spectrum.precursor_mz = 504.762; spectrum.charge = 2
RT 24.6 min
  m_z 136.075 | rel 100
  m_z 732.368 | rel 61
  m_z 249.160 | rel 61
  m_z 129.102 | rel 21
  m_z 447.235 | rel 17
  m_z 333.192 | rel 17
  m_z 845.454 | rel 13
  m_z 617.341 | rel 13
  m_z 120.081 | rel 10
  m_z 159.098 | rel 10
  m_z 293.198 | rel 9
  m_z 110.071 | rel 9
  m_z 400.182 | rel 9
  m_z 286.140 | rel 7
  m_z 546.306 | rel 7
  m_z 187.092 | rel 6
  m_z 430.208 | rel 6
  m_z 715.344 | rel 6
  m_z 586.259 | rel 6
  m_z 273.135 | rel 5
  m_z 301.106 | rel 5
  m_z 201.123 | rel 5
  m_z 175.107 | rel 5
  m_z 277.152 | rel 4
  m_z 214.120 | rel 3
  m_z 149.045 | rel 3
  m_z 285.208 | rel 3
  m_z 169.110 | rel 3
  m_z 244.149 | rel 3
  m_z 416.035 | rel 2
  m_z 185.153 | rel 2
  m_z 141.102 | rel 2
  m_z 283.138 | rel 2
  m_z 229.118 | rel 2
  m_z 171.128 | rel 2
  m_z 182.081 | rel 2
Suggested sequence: YIDAVNWK - 0.99
Calculated mass: 1007.5076 Da | Matched intensity: 80% | Bonds covered: 6 of 7
Fragment assignments: 333.19 -> y2+, 447.24 -> y3+, 546.31 -> y4+, 617.34 -> y5+, 732.37 -> y6+, 845.45 -> y7+, 277.15 -> b2+, 129.10 -> y1-H2O+, 430.21 -> y3-NH3+, 715.34 -> y6-NH3+, 249.16 -> a2+, 201.12 -> int. ID-CO, 214.12 -> int. VN, 229.12 -> int. ID, 286.14 -> int. DAV, 400.18 -> int. DAVN, 136.08 -> immonium Y

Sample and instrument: Proteins were proteolysed with trypsin.